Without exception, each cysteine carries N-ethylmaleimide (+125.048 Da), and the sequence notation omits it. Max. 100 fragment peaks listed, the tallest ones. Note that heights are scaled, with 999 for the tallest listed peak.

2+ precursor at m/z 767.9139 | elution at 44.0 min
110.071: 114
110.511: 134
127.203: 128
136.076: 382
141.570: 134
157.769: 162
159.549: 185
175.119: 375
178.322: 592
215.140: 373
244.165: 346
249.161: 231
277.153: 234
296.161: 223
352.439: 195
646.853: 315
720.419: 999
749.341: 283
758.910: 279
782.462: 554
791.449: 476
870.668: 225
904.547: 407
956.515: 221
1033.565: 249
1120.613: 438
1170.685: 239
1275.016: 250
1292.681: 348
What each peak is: {"y1": 175.119, "y6": 720.419, "y7": 791.449, "y8": 904.547, "y9": 1033.565, "y10": 1120.613, "y12": 1292.681, "y12(2+)": 646.853, "b3-18": 296.161, "a2": 215.140, "parent-18(2+)": 758.910, "imm. H": 110.071}
Putative IDs:
1. EIATSELAPTHPIR (99%)
Mods: none
Elemental formula: C67H111N19O22
Theoretical neutral mass: 1533.8151 Da
Intensity explained: 51%
Cleavages seen: 7 of 13
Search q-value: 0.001
Neutral mass: 1533.813 Da
Peptide ends: one end was not made by the enzyme
Stretches of unproven order: E1-I2, A3-T4, P9-I13

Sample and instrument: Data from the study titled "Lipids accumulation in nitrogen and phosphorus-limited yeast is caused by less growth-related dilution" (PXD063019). The study's record names Yarrowia lipolytica and Rhodotorula toruloides. Digestion of the proteins employed trypsin. Frag. method: HCD.